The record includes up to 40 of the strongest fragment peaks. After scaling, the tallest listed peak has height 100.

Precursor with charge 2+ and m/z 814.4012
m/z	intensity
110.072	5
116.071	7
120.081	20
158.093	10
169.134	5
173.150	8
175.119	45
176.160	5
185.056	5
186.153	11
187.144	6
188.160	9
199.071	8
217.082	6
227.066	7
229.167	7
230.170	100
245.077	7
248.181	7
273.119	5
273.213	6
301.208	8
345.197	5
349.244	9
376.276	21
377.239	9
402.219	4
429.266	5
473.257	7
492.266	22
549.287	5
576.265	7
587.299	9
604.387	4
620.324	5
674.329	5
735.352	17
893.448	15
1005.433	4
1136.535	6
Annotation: 175.119: y_1+ +R, 893.448: y_8+, 1136.535: y_11+ +GAD, 377.239: b_1+ +[+229.1629]-F, 492.266: b_2+ +D, 549.287: b_3+ +G, 620.324: b_4+ +A, 735.352: b_5+ +D, 158.093: y_1-NH3+, 273.119: y_2-NH3+, 349.244: a_1+, 120.081: immonium F, 230.170: tag ion
Peptide call: [+229.1629]-FDGADFSNGVVDR - 0.99
Chemical formula: C68[13C]4H107N18[15N]O24; Monoisotopic mass: 1626.7841 Da; Error: +2.3 ppm; Share of listed intensity explained: 59%; Backbone bonds with an ion: 6 of 12; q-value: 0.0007; Precursor neutral mass: 1626.788 Da; Order taken from the database: F6-D12

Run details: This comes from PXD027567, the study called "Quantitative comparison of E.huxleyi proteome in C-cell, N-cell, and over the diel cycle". This sample is of Emiliania huxleyi origin. Cleaved with trypsin. Fragmentation: HCD; instrument: Q Exactive HF.